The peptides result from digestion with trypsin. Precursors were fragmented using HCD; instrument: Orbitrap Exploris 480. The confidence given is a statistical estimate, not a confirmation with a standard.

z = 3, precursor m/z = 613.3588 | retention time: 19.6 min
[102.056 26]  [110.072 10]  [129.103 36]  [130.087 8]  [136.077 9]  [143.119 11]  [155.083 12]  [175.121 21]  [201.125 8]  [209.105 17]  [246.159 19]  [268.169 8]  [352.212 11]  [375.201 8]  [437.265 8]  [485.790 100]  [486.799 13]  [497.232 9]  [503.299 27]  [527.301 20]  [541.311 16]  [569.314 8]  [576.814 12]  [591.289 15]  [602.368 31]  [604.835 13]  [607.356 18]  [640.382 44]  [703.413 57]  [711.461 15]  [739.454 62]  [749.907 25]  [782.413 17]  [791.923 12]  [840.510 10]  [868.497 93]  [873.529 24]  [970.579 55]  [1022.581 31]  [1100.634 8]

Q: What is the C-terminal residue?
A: Residue: arginine (R).

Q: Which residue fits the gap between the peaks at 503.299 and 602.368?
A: The spacing of 99.069 matches valine (V), whose residue mass is 99.068.

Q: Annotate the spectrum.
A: 102.056 = imm. E, 155.083 = internal-PG, 175.121 = y1, 201.125 = internal-TV, 246.159 = y2, 268.169 = internal-PGI, 352.212 = y6++, 375.201 = y3, 437.265 = y8++, 485.790 = y9++, 503.299 = y4, 527.301 = b4, 541.311 = y10-H2O++, 602.368 = y5, 607.356 = precursor-H2O+++, 640.382 = b5, 703.413 = y6, 711.461 = a6, 739.454 = b6, 868.497 = b7, 873.529 = y8, 970.579 = y9, 1022.581 = b9

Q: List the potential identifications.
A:
1. RLQELVEPGITVKEAR (99%)

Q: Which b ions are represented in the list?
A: b4, b5, b6, b7 and b9.

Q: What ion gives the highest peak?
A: The m/z 485.790 peak is y9++, meaning the last 9 residues (PGITVKEAR), charge 2+.

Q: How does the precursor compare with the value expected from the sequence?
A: By calculation the m/z is 613.3547, which means an error of +6.8 ppm.